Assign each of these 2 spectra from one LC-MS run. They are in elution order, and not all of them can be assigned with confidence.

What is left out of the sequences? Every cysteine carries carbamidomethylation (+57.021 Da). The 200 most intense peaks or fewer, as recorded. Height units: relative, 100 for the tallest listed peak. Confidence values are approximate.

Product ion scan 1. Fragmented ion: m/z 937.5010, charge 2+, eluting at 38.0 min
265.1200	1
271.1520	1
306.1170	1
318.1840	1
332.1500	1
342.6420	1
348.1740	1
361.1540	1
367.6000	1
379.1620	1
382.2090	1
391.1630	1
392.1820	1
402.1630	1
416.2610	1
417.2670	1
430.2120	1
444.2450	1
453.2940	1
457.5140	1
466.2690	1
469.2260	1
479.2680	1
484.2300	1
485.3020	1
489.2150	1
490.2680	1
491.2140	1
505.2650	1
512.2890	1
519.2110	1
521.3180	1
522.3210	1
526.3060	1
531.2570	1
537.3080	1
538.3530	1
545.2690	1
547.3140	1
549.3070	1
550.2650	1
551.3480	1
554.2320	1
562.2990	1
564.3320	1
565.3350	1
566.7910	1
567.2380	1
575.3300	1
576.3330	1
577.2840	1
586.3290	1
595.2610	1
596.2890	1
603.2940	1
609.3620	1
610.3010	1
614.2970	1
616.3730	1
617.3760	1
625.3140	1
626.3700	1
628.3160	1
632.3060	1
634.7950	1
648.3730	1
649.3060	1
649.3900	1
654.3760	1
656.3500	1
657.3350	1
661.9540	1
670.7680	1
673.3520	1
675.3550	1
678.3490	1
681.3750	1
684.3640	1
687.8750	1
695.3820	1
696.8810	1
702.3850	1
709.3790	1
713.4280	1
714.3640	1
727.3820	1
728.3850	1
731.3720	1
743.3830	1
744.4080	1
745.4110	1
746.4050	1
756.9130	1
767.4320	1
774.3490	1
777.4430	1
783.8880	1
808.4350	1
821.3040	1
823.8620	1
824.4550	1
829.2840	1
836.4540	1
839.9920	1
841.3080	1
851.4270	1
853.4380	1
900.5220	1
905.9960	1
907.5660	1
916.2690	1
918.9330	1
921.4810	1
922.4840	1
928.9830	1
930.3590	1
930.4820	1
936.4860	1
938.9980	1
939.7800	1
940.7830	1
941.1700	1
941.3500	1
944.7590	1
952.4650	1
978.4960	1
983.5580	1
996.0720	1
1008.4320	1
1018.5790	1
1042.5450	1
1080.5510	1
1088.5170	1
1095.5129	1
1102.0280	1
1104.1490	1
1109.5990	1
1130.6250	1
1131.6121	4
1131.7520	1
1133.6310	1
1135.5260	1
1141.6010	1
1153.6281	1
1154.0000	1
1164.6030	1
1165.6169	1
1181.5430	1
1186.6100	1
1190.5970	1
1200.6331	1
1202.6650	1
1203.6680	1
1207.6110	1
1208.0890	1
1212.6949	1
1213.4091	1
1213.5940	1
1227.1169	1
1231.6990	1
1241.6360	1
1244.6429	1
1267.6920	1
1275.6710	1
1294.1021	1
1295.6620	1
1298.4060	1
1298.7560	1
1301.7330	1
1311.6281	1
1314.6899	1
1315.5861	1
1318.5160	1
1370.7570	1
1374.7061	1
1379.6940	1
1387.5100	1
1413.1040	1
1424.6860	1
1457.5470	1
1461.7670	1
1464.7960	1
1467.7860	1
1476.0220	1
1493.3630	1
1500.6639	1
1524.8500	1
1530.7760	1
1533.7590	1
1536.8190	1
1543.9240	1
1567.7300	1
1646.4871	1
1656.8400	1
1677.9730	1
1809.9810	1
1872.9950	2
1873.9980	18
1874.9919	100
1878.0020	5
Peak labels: -
Candidates, best first: unidentified

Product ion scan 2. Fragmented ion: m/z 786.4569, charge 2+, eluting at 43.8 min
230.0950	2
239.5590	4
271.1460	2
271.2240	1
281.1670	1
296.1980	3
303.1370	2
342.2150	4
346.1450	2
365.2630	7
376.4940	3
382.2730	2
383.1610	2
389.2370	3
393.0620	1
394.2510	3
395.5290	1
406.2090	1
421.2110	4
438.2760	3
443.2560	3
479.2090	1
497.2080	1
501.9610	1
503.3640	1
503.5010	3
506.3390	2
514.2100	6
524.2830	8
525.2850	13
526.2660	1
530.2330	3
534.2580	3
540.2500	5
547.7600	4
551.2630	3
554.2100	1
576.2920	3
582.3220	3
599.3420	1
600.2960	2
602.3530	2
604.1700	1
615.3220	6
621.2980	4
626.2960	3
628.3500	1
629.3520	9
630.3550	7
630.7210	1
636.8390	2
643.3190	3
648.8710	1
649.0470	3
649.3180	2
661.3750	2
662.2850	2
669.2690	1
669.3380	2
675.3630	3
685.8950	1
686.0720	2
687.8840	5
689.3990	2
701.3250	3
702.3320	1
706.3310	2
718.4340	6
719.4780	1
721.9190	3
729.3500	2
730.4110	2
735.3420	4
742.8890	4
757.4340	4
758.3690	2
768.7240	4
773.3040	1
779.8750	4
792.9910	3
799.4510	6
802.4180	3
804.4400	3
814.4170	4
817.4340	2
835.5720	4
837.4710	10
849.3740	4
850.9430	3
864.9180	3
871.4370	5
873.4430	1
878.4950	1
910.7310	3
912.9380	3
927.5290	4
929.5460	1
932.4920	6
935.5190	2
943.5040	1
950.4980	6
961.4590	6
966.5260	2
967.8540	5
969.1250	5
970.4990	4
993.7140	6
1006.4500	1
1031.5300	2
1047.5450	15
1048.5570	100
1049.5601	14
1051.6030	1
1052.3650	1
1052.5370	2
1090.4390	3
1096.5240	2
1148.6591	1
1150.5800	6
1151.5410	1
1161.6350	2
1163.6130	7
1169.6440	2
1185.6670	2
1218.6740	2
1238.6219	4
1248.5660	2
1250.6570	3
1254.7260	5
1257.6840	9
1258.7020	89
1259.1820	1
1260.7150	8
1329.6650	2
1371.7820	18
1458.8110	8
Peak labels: -
Candidates, best first: no confident match

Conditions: The specimen is from Homo sapiens. enzyme=trypsin. Mass spectrometer used: maXis.